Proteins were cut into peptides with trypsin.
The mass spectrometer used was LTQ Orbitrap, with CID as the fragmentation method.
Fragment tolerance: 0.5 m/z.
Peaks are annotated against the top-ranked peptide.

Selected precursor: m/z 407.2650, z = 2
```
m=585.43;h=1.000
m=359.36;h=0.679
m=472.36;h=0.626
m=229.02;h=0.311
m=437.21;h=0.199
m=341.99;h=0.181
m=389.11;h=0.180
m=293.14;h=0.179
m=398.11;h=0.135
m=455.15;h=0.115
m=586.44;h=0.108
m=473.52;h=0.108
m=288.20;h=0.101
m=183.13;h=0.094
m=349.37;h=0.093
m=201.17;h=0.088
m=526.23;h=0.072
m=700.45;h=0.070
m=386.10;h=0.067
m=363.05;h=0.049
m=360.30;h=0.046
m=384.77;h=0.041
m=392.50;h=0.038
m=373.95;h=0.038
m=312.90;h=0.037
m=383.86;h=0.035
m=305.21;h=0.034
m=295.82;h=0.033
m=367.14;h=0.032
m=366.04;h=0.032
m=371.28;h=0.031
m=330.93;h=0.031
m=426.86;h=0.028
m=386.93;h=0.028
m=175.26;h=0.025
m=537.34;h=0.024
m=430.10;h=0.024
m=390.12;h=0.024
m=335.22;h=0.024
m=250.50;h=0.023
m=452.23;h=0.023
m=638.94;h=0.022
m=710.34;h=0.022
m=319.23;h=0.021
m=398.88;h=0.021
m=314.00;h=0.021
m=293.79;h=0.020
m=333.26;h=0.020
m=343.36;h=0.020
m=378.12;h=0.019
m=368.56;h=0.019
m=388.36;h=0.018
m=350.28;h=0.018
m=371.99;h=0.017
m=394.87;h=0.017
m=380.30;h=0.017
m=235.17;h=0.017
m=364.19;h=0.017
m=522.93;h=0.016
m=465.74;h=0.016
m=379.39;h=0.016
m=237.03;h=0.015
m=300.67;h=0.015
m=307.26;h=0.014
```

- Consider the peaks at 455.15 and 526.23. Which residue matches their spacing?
  The spacing comes out at 71.08. That corresponds to alanine (A), residue mass 71.04.

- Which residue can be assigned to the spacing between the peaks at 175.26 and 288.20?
  Taking the difference yields 112.94, in agreement with leucine or isoleucine (L/I), residue mass 113.08.

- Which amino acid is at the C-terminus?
  Arginine, symbol R.

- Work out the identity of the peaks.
  175.26 = y1 +R, 288.20 = y2 +L, 359.36 = y3 +A, 472.36 = y4 +I, 585.43 = y5 +I, 293.14 = y5 2+, 700.45 = y6 +D, 229.02 = b2 +LD, 455.15 = b4 +II, 526.23 = b5 +A, 437.21 = b4-H2O, 201.17 = a2, 341.99 = b3 or y6-H2O 2+, 398.11 = prec-H2O 2+, 360.30 = y3 M+1, 473.52 = y4 M+1, 586.44 = y5 M+1

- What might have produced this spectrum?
  LDIIALR - high, 99%

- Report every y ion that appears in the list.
  y1, y2, y3, y4, y5 and y6.

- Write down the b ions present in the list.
  b2, b4 and b5.

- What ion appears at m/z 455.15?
  For m/z 455.15, the assignment is b4: the first 4 residues (LDII), charge 1+.